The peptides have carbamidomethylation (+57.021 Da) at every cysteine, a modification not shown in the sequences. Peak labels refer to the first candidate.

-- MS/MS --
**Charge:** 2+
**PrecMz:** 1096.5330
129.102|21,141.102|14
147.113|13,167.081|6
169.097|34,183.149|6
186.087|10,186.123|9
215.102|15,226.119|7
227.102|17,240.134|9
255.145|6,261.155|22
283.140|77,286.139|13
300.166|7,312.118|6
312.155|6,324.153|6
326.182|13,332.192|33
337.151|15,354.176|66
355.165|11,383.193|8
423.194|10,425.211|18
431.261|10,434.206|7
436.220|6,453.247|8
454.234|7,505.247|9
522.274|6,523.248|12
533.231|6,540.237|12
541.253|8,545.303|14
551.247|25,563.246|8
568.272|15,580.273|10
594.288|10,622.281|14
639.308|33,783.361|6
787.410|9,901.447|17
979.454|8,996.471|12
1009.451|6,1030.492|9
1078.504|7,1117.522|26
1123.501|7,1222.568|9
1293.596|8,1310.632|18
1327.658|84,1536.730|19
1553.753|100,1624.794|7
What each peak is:
| m/z | ion |
|---|---|
| 129.102 | y1-H2O |
| 141.102 | internal AP-CO |
| 147.113 | y1 |
| 169.097 | internal AP |
| 186.087 | internal AN |
| 215.102 | b2 |
| 227.102 | internal PE |
| 240.134 | internal APA |
| 261.155 | y2 |
| 283.140 | internal PAN |
| 286.139 | b3 |
| 324.153 | internal PEP |
| 332.192 | y3 |
| 354.176 | internal APAN |
| 383.193 | b4 |
| 431.261 | y4 |
| 436.220 | b5-H2O |
| 454.234 | b5 |
| 545.303 | y5 |
| 551.247 | b6-NH3 |
| 568.272 | b6 |
| 580.273 | internal PANAPE |
| 622.281 | b7-NH3 |
| 639.308 | b7 |
| 787.410 | y7 |
| 901.447 | y8 |
| 1030.492 | y9 |
| 1117.522 | y10 |
| 1310.632 | y12-NH3 |
| 1327.658 | y12 |
| 1536.730 | y14-NH3 |
| 1553.753 | y14 |
| 1624.794 | y15 |
Peptide candidates: {"VDAPANAPEPLSENNQNVANK": "99%"}
Mods: none
Calculated monoisotopic mass: 2191.0505 Da
Error: +0.4 ppm
Share of listed intensity explained: 74%
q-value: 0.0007
Species: Spodoptera frugiperda
Order not shown by the fragments: V1-D2, P8-E9, P10-L11, N15-Q16

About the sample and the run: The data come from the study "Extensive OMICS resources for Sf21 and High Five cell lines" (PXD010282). Organisms in this study: Spodoptera frugiperda and Trichoplusia ni. Sample details: strain: Sf21; material: cells; extract: tryptic peptides, high pH reversed-phase prefractionated; method: MaxQuant Andromeda peak list, HCD FTMS. Proteolysis was carried out with trypsin. Peaks come from MaxQuant's processed lists, in which most multiply charged fragments are given as 1+.